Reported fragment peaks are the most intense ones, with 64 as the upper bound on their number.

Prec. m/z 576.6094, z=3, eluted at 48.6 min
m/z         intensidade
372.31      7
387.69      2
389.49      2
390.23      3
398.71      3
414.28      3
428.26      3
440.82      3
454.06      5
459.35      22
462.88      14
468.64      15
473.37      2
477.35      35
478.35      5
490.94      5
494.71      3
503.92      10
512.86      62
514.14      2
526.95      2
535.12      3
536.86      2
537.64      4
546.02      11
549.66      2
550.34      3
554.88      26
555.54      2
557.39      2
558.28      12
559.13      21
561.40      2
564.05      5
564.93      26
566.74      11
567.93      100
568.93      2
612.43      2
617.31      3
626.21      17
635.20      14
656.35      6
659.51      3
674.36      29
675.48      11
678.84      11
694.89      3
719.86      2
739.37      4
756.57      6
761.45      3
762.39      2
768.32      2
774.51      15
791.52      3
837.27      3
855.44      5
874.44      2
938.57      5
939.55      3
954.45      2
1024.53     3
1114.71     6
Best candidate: M[+15.9949]TLYDQSVDSISPQK
Chance of being right: 90%
Mods: oxidation on M1 | Monoisotopic mass: 1726.8084 Da | Observed mass: 1726.806 Da | Residues whose order the peaks leave open: M1-Q6, S10-I11, P13-K15
Fragment annotation: 372.31 is y3, 387.69 is y7²⁺, 459.35 is y4, 477.35 is b8²⁺, 635.20 is b11²⁺, 659.51 is y6, 678.84 is b12²⁺, 768.32 is b6, 774.51 is y7, 855.44 is b7, 954.45 is b8

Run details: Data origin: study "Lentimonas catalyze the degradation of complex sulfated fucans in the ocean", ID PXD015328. Conditions of this sample: organism: Lentimonas sp; material: cells; extract: soluble proteins, in-gel tryptic digest. Cleaved with trypsin. Mass spectrometer LTQ Orbitrap, fragmentation CID. MS2 resolution: low (0.5 m/z tolerance).